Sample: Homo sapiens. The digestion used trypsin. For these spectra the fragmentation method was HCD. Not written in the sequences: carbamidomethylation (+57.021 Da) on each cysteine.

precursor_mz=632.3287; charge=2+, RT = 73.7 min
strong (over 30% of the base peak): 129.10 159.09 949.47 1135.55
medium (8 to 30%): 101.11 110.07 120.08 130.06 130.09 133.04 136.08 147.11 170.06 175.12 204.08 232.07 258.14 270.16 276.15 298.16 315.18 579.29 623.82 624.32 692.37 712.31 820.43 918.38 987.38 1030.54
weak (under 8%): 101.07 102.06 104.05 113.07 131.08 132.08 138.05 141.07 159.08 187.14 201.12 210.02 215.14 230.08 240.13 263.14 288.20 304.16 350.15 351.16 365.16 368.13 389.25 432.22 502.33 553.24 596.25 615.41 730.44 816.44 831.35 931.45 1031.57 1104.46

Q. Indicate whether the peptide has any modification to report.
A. Nope.

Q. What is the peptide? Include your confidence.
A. KWEQIFQER (99%)

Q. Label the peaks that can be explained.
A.
175.12 y1
304.16 y2
432.22 y3
579.29 y4
692.37 y5
820.43 y6
949.47 y7
1135.55 y8
315.18 b2
931.45 y7-H2O
298.16 b2-NH3
101.11 a1
623.82 precursor-NH3++
101.07 imm. Q
102.06 imm. E
120.08 imm. F
159.09 imm. W
624.32 precursor-NH3++ isotope